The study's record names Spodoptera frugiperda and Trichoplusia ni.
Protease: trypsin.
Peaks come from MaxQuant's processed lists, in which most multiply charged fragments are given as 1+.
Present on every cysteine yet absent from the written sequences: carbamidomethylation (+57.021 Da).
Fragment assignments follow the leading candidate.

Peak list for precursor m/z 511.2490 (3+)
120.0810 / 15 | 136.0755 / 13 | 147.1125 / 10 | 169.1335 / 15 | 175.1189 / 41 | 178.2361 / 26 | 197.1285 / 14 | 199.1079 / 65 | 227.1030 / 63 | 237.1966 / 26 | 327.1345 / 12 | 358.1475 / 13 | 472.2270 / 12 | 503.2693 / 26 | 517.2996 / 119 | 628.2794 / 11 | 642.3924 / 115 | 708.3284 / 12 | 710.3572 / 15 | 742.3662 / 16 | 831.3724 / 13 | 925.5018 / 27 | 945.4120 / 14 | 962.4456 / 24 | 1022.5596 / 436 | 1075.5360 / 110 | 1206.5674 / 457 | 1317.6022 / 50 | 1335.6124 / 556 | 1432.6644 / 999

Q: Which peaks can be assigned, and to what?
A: y1 +R (175.1189), y3 +WR (517.2996), y7 (962.4456), y8 +L (1075.5360), y9 +M (1206.5674), y10 +E (1335.6124), y11 +P (1432.6644), b2 +VP (197.1285), y6-NH3 (831.3724), y7-NH3 (945.4120), y10-H2O (1317.6022), y11-NH3++ (708.3284), a2 (169.1335), PE-CO internal (199.1079), PE internal (227.1030)

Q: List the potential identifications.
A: VPEMLNSEDWRR (confidence 0.99)